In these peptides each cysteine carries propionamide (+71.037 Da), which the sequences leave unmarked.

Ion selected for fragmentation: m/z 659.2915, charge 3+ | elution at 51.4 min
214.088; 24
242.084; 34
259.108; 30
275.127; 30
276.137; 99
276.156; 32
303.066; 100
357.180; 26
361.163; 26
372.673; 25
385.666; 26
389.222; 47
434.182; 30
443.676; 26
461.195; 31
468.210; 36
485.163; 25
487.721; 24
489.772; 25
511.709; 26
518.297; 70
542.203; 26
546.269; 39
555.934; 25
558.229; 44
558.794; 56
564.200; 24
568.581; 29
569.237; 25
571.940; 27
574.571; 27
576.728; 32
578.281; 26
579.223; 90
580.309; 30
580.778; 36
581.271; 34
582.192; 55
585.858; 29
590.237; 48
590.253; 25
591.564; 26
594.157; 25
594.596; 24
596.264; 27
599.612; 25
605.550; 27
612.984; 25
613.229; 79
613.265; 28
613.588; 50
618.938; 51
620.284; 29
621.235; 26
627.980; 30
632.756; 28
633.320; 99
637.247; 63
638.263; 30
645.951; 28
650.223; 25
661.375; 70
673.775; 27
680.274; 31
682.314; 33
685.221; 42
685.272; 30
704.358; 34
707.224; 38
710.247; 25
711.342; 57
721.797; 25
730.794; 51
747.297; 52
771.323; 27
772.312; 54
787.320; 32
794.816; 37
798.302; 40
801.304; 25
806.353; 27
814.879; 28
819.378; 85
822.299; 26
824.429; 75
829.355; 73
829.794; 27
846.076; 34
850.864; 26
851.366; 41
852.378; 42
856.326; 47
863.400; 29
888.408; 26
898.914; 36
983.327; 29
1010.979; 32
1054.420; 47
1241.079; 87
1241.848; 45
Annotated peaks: 259.11 (b2-NH3); 276.14 (b2); 276.16 (y2); 389.22 (b3); 487.72 (y8-H2O++); 518.30 (y4); 546.27 (y9++); 580.78 (y10-H2O++); 581.27 (y10-NH3++); 633.32 (y5); 685.22 (b5); 721.80 (y12-NH3++); 798.30 (b6); 850.86 (b14++); 851.37 (b14++ isotope)
ID: FQIQDISVETEDNKEK plus an iron(III) ion in place of three protons (+52.911 Da), site not determined (90%)

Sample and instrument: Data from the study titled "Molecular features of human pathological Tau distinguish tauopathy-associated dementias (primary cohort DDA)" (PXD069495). Organism of origin: Homo sapiens. Conditions of this sample: material: cerebral cortex; clinical group: Alzheimer disease; extract: sarkosyl-insoluble fraction. Protease used: trypsin. MS used: timsTOF Pro.